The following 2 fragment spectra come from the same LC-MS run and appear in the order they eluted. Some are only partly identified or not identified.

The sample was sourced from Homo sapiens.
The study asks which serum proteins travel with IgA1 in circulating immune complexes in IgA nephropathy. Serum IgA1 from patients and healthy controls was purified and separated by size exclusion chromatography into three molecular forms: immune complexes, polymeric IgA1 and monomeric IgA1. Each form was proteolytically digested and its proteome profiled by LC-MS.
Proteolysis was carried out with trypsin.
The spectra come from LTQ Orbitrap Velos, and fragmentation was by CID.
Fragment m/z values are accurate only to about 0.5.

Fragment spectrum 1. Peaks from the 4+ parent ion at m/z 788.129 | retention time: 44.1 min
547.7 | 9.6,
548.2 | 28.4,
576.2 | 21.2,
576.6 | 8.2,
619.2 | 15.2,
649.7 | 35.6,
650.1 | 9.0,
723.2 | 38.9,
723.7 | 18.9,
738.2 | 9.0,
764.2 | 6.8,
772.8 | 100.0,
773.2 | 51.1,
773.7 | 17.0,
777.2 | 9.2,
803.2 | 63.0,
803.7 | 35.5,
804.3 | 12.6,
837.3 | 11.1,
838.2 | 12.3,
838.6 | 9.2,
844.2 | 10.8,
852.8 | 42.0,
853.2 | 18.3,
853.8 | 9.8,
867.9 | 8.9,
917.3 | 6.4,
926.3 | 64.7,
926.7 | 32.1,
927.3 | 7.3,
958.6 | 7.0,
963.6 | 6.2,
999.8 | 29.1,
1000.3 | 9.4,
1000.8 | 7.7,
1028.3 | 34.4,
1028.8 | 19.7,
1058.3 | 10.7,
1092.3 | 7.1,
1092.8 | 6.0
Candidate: none found
Neutral mass: 3148.487 Da

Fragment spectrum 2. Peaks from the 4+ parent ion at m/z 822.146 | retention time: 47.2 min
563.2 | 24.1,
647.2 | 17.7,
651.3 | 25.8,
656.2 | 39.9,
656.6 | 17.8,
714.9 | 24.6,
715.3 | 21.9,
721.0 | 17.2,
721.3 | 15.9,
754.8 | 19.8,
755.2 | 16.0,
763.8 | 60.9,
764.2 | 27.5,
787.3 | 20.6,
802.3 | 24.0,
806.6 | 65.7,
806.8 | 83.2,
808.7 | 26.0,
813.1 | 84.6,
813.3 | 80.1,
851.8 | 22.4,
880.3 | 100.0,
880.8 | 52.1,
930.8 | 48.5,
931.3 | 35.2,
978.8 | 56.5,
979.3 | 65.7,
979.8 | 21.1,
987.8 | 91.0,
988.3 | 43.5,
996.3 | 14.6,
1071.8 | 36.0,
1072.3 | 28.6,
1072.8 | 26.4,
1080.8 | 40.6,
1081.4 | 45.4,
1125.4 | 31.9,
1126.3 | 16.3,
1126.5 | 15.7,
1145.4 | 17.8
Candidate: HSILTVSEEEWNTGETYTCVVAHEALPNR
Match probability: 0.90
Theoretical neutral mass: 3284.5408 Da
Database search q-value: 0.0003
Neutral mass: 3284.555 Da
Residues the ladder does not order: H1-V6, S7-E9, T16-R29
Ions assigned:
651.3 b6
656.6 b11(2+)
721.3 y19(3+)
764.2 y20(3+) or b13(2+)
787.3 y14(2+)
851.8 y15(2+)
880.3 y16(2+)
930.8 y17(2+)
987.8 y18(2+)
996.3 b9
1081.4 y19(2+)
1125.4 b10
1126.3 b10 iso1
1145.4 y20(2+)